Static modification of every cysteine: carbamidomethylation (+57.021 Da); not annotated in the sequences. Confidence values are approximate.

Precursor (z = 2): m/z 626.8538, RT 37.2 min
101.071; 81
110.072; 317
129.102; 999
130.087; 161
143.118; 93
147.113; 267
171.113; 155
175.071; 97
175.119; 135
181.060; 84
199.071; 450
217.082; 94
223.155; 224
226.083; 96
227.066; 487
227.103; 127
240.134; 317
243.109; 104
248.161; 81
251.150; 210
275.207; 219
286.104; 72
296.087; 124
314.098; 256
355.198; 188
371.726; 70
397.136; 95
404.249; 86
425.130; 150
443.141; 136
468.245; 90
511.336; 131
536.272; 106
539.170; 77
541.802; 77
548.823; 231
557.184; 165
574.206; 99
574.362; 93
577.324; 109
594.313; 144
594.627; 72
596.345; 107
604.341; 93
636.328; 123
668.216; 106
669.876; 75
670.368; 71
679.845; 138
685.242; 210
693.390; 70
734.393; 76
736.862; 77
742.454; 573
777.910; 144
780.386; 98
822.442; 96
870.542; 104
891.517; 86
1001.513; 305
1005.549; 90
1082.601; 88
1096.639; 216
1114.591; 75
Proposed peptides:
* VALARPPGENTK	90%
Mass error: -0.4 ppm
Intensity explained: 22%
Bond coverage: 6 of 11
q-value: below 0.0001
Source protein: RRM domain-containing protein (DPMN_147545, A0A9D4IZE8)
Position in protein: 83-94
Observed mass: 1251.693 Da
Peak labels:
  129.102 y(1)-H2O
  147.113 y(1)
  130.087 y(1)-NH3
  171.113 b(2)
  511.336 b(5)
  577.324 y(11)^2
  143.118 a(2)
  1005.549 b(10)
  1082.601 y(10)
  891.517 b(9)
  248.161 y(2)
  541.802 y(10)^2

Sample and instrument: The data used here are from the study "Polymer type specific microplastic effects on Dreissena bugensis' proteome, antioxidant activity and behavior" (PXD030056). The sample under study is from Dreissena rostriformis bugensis. Conditions of this sample: material: digestive gland. Protein digestion was performed with trypsin. Instrument used: Q Exactive HF-X.